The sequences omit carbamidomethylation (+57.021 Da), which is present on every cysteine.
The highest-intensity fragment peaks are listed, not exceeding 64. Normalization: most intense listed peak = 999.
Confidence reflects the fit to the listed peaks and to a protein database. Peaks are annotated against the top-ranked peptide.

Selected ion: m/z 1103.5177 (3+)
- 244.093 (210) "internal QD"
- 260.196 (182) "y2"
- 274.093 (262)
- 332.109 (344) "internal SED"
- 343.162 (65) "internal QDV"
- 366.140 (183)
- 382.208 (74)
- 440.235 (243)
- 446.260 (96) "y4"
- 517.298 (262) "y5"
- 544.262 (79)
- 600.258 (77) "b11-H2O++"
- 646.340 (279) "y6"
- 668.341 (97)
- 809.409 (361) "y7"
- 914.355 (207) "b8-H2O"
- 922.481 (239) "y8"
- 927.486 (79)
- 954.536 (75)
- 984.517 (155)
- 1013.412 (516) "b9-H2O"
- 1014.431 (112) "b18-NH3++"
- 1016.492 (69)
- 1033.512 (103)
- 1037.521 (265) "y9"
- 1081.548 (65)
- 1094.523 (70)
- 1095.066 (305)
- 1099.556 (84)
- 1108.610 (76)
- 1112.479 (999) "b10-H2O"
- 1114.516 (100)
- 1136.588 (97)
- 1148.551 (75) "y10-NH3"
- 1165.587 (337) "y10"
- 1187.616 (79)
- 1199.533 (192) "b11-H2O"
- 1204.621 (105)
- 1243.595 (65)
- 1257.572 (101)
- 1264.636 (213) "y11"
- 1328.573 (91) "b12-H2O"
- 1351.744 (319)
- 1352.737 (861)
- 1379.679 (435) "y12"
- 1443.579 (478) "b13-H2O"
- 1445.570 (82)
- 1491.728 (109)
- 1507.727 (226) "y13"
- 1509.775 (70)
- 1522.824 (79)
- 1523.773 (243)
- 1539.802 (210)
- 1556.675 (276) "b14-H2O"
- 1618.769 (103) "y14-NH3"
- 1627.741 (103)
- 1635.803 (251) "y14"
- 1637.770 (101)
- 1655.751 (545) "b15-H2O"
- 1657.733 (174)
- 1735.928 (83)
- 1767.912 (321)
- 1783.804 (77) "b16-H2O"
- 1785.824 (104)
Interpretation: Q(+0.98)GTREEDDVVSEDLVQQDVQDLYEAGELK
Confidence: leaning, 80%
Close rivals: QGTREEDDVVSEDLVQQDVQDLYEAGELK isolated at M+1 - doubtful, 10%
A deamidated peptide is hard to tell from a heavier isotope of the unmodified one.
Protein's organism: Homo sapiens; Measured neutral mass: 3307.531 Da

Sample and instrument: The specimen is from Homo sapiens. Sample details: material: lung tissue; clinical group: lung adenocarcinoma tumor; method: nanoLC-MS/MS, Q Exactive Plus, data-dependent, label-free. Peptides were fragmented with HCD.